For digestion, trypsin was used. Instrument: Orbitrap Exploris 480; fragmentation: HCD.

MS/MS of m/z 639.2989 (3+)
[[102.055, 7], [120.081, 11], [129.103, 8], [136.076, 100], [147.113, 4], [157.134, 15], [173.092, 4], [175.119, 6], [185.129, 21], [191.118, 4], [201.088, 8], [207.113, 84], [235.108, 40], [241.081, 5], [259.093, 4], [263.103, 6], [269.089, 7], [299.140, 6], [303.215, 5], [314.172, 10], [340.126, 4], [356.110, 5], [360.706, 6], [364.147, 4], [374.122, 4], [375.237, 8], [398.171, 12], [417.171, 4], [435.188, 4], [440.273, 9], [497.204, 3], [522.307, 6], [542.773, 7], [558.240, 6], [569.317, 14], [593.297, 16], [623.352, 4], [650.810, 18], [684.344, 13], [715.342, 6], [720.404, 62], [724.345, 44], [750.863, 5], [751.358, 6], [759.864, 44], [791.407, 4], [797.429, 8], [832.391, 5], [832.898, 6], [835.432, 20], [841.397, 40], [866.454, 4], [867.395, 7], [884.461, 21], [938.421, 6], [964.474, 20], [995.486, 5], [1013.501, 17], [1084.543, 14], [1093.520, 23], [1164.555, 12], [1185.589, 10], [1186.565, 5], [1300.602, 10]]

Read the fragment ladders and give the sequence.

The precursor's neutral mass is 1914.875 Da, given m/z 639.2989 and charge 3+.

In the y series, reading runs from the C-terminus and begins at water plus a proton (19.018):
y1 147.113: +128.095 = K
y2 303.215: +156.102 = R
y3 440.273: +137.058 = H
y4 569.317: +129.044 = E
y5 684.344: +115.027 = D
y6 797.429: +113.085 = L/I
y7 884.461: +87.032 = S
y8 1013.501: +129.040 = E
y9 1084.543: +71.042 = A
y10 1185.589: +101.046 = T
What remains between the final y ion and the whole peptide (MH+)? 730.29 = an unresolved gap

With a proton (1.007) as the starting point, the b ladder from the N-terminus reads:
b2 235.108: +234.101 = possibly A + Y, or F + S, or H + P
b3 398.171: +163.063 = Y

Given the precursor mass, the b ion at 398.171 and the y ion at 1185.589 break bonds that are 333.13 apart: possibly F + W, or M(+15.99) + W

So far the sequence reads <234.101>Y<333.13>TAESLDEHRK, with masses in place of the unread parts. Any L could be I.

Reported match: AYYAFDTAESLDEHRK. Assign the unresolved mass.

234.101 Da is AY, whose residues add up to 234.100.
333.13 Da is AFD, whose residues add up to 333.132.
Whole peptide: calculated 1914.875 Da, measured 1914.875.

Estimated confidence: 0.99
Matched peaks: imm Y 136.076, a2 207.113, y12++ 724.345, y13++ 759.864, b2 235.108, y14++ 841.397, y7 884.461, y11++ 650.810, y8 1013.501, y10++ 593.297, y4 569.317, y9 1084.543, y5 684.344, b3 398.171, imm F 120.081, y10 1185.589, y3 440.273, y1-H2O 129.103, y6 797.429, int. AE 201.088, y9++ 542.773, imm E 102.055, y12-H2O++ 715.342, int. FD 263.103, y13-NH3++ 751.358, y14-H2O++ M+1 832.898, y2 303.215, y13-H2O++ 750.863, y8-H2O 995.486, y14-H2O++ 832.391, y7-H2O 866.454, int. TA 173.092, int. AFDT 435.188, y1 147.113, int. YAFD 497.204
Apparently also in the isolation window: LAEEDPTFTVR, 2+, precursor 639.32. Ions: y1 175.119, b2 185.129, b3 314.172, y3 375.237, y4 522.307, b5 558.240, y5 623.352, y6 720.404, y7 835.432, y8 964.474, y9 1093.520, y10 1164.555